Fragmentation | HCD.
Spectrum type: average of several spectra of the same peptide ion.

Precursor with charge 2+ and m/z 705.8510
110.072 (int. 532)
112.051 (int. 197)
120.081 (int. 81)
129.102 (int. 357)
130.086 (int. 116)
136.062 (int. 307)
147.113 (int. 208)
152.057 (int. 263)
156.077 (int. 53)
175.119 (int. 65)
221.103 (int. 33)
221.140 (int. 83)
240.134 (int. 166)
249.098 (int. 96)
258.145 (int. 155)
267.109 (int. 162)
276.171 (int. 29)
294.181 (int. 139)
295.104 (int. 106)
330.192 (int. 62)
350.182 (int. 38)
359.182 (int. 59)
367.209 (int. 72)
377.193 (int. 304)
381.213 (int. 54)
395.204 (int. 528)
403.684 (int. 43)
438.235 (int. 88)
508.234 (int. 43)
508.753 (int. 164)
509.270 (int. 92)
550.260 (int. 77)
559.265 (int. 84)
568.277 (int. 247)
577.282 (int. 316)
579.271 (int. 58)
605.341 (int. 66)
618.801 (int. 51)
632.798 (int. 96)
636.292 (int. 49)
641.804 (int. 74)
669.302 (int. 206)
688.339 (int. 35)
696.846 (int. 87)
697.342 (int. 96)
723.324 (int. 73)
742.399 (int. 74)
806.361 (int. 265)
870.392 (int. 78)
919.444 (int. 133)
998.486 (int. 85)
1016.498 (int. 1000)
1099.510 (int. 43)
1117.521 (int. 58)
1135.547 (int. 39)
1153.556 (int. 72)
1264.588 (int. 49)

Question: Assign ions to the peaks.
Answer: 147.113 -> y1 +K; 294.181 -> y2 +F; 381.213 -> y3 +S; 438.235 -> y4 +G; 509.270 -> y5 +A; 669.302 -> y6 +C[Carbamidomethyl]; 806.361 -> y7 +H; 403.684 -> y7(2+); 919.444 -> y8 +L; 1016.498 -> y9 +P; 508.753 -> y9(2+); 1153.556 -> y10 +H; 577.282 -> y10(2+); 641.804 -> y11(2+) +E; 258.145 -> b2 +KE; 395.204 -> b3 +H; 605.341 -> b5 +PL; 742.399 -> b6 +H; 1117.521 -> b10; 559.265 -> b10(2+); 1264.588 -> b11 +F; 632.798 -> b11(2+); 129.102 -> y1-H2O; 130.086 -> y1-NH3; 276.171 -> y2-H2O; 998.486 -> y9-H2O; 1135.547 -> y10-H2O; 568.277 -> y10-H2O(2+); 240.134 -> b2-H2O; 377.193 -> b3-H2O; 1099.510 -> b10-H2O; 550.260 -> b10-H2O(2+); 367.209 -> a3; 696.846 -> parent-H2O(2+); 697.342 -> parent-NH3(2+); 249.098 -> internal-EH-H2O; 267.109 -> internal-EH; 508.234 -> internal-PLHC[Carbamidomethyl]; 579.271 -> internal-PLHC[Carbamidomethyl]A; 636.292 -> internal-PLHC[Carbamidomethyl]AG; 110.072 -> imm(H); 120.081 -> imm(F)

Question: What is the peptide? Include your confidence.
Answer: KEHPLHC[Carbamidomethyl]AGSFK (prob. 99%)

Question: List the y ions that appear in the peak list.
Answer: y1, y2, y3, y4, y5, y6, y7, y8, y9, y10 and y11.